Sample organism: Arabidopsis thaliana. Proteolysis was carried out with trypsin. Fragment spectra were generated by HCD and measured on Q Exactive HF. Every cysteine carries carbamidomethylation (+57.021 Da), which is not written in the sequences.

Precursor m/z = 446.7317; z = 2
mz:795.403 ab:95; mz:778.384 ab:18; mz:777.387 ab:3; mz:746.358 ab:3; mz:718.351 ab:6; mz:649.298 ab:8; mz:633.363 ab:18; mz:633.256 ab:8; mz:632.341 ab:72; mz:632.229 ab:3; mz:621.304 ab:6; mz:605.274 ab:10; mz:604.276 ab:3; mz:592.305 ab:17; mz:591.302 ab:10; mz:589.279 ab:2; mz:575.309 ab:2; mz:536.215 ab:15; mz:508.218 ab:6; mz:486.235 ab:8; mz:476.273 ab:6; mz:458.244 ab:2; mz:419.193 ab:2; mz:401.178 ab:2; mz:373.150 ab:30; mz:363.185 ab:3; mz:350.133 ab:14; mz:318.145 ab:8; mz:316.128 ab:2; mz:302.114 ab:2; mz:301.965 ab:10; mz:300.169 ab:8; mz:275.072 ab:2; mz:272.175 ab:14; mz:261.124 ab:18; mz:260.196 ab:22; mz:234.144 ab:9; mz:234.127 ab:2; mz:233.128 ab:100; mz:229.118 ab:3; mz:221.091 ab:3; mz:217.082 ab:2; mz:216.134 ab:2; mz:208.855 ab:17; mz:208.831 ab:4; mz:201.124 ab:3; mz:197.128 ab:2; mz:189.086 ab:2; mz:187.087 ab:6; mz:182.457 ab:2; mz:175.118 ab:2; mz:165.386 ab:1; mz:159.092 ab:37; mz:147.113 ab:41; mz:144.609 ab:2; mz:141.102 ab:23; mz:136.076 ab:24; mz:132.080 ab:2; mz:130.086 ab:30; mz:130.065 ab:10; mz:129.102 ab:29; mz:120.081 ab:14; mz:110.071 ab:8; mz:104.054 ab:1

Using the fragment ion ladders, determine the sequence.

Converting the precursor at m/z 446.7317 (2+) to neutral mass gives 891.449 Da.

y series | from C-terminus | start H2O + H+ (19.018):
y1 147.113: +128.095 = K
y2 260.196: +113.083 = L/I
y ion 632.341: +372.145 = perhaps W + W
y ion 795.403: +163.062 = Y
Going from the last y ion to the whole peptide (MH+): 97.05 = P

b ladder (N-terminus first), start = proton (1.007):
b2 261.124: +260.117 = a gap consistent with L/I + M(+15.99), or P + Y
b3 318.145: +57.021 = G
b ion 746.358: +428.213 = a gap, left open
Between the last b ion and the whole peptide (MH+ - H2O): 128.09 = K

Across the two ladders, b 318.145 to the complement of y 260.196: 315.12 = a gap consistent with E + W

Putting the steps together: PYG[315.12 Da]LK. This is not a full sequence. Any L could be I.

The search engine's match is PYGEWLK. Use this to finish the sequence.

315.12: EW, 315.122 by calculation
Peptide mass: 891.449 Da (calculated).

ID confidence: 0.95
Annotated peaks:
147.113,y1
260.196,y2
632.341,y5
795.403,y6
261.124,b2
318.145,b3
746.358,b6
129.102,y1-H2O
130.086,y1-NH3
777.387,y6-H2O
778.384,y6-NH3
233.128,a2
718.351,a6
221.091,int(YG)
272.175,int(WL-CO)
300.169,int(WL)
316.128,int(EW)
350.133,int(YGE)
373.150,int(GEW)
486.235,int(GEWL)
536.215,int(YGEW)
136.076,imm. Y
159.092,imm. W